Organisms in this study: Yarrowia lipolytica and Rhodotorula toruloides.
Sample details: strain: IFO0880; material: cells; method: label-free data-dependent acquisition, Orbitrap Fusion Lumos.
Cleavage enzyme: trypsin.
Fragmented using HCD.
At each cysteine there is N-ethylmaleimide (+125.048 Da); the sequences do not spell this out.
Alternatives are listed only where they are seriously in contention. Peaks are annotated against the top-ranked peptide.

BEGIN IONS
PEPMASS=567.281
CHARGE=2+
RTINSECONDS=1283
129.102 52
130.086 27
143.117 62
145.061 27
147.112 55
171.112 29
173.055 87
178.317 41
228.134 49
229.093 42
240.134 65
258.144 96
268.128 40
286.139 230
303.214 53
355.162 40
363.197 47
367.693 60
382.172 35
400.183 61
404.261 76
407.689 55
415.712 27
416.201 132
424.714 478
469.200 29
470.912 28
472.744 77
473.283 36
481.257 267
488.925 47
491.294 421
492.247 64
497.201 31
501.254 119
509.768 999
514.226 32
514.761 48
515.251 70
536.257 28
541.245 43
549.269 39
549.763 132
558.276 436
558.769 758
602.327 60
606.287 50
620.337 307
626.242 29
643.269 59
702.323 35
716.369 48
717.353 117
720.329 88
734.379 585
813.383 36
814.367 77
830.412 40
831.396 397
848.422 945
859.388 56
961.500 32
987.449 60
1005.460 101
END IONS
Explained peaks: 147.112 = y1 +K, 303.214 = y2 +R, 404.261 = y3 +T, 491.294 = y4 +S, 620.337 = y5 +E, 734.379 = y6 +N, 367.693 = y6^2, 848.422 = y7 +N, 424.714 = y7^2, 961.500 = y8 +L, 481.257 = y8^2, 509.768 = y9^2 +G, 173.055 = b2 +DG, 286.139 = b3 +L, 400.183 = b4 +N, 514.226 = b5 +N, 643.269 = b6 +E, 987.449 = b9 +STR, 129.102 = y1-18, 130.086 = y1-17, 473.283 = y4-18, 602.327 = y5-18, 716.369 = y6-18, 717.353 = y6-17, 830.412 = y7-18, 831.396 = y7-17, 415.712 = y7-18^2, 416.201 = y7-17^2, 472.744 = y8-17^2, 501.254 = y9-17^2, 268.128 = b3-18, 382.172 = b4-18, 497.201 = b5-17, 626.242 = b6-17, 145.061 = a2, 258.144 = a3, 558.276 = precursor-18^2, 558.769 = precursor-17^2, 143.117 = int(GL-28), 171.112 = int(GL), 228.134 = int(LN), 229.093 = int(NN)
Likeliest peptide: DGLNNESTRK 99%
Mods: none; Theoretical neutral mass: 1132.5473 Da; Explained intensity: 86%; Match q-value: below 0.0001; Neutral mass: 1132.547 Da; Cleavage: one end was not made by the enzyme